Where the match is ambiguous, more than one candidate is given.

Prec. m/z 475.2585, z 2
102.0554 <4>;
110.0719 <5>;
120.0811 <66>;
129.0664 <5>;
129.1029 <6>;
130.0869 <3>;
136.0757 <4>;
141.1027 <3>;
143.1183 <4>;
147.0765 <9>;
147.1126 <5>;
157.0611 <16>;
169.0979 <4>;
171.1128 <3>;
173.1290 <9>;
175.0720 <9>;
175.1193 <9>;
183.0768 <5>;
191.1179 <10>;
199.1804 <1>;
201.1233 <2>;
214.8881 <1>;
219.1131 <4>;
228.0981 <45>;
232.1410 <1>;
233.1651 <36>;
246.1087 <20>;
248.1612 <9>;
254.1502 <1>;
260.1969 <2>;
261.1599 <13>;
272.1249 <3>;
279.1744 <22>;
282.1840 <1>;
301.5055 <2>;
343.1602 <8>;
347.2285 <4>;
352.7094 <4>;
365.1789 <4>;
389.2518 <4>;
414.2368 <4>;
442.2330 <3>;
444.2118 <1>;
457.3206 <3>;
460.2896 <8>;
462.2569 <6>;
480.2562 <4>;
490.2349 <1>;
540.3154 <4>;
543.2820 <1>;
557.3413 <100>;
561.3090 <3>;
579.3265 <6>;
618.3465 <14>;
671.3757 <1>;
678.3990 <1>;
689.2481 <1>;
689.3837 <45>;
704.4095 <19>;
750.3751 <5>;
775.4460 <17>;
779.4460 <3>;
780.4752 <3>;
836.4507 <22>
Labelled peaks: 175.1193 (y1 +R); 389.2518 (y3 +LT); 460.2896 (y4 +A); 557.3413 (y5 +P); 279.1744 (y5++); 704.4095 (y6 +F); 352.7094 (y6++); 775.4460 (y7 +A); 175.0720 (b2 +SS); 246.1087 (b3 +A); 490.2349 (b5 +FP); 540.3154 (y5-NH3); 157.0611 (b2-H2O); 228.0981 (b3-H2O); 147.0765 (a2); 141.1027 (internal PA-CO); 169.0979 (internal PA); 191.1179 (internal AF-CO); 219.1131 (internal AF); 282.1840 (internal PAL); 120.0811 (Imm-F)
Hits:
- SSAFPALTR: 99%
Molecular formula: C42H68N12O13
Calculated monoisotopic mass: 948.5029 Da
Precursor mass error: -0.5 ppm
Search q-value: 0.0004
Taxon: Gallus gallus

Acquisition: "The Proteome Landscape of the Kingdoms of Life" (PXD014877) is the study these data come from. Sample details: organism: Gallus gallus; fraction: high-pH fraction 7. Protein digestion was performed with trypsin. The measurements used Q Exactive as the mass spectrometer and HCD for fragmentation.